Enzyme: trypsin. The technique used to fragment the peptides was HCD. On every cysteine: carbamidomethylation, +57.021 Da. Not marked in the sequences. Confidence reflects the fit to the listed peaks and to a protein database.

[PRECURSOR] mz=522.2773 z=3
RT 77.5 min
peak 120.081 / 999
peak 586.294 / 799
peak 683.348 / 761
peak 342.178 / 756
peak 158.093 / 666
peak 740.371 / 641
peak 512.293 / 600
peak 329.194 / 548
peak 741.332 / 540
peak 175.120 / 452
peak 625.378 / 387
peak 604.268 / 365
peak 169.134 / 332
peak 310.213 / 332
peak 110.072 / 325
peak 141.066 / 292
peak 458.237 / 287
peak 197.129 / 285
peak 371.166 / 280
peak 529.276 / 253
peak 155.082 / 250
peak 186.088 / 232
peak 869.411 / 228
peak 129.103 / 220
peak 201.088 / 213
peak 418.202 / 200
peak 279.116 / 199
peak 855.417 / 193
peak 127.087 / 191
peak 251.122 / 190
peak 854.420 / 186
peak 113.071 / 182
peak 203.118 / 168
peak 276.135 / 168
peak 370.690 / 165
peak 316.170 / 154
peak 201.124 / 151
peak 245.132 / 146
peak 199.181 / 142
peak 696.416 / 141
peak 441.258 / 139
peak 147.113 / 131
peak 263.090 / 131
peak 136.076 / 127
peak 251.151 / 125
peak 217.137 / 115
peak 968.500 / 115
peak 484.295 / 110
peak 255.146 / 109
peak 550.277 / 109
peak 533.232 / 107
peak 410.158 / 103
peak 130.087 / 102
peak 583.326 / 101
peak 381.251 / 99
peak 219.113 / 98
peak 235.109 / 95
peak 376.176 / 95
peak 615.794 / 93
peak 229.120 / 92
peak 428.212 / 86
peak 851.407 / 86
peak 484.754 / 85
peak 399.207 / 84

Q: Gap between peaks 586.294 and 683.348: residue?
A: Peak-to-peak difference 97.054; matches proline (P), residue mass 97.053.

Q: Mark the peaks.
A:
* 175.120 = y1 +R
* 329.194 = y3 +GP
* 458.237 = y4 +E
* 529.276 = y5 +A
* 586.294 = y6 +G
* 683.348 = y7 +P
* 342.178 = y7++
* 740.371 = y8 +G
* 370.690 = y8++
* 869.411 = y9 +E
* 197.129 = b2 +PV
* 310.213 = b3 +L
* 441.258 = b4 +M
* 512.293 = b5 +A
* 625.378 = b6 +L
* 696.416 = b7 +A
* 158.093 = y1-NH3
* 255.146 = y2-NH3
* 851.407 = y9-H2O
* 169.134 = a2
* 484.295 = a5
* 127.087 = int(GP-CO)
* 155.082 = int(GP)
* 201.088 = int(AE)
* 217.137 = int(LM-CO)
* 245.132 = int(LM)
* 316.170 = int(LMA)

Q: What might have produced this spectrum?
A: PVLMALAEGPGAEGPR
Conf.: 99%
Could also be: none found

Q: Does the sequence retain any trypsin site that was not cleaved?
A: None.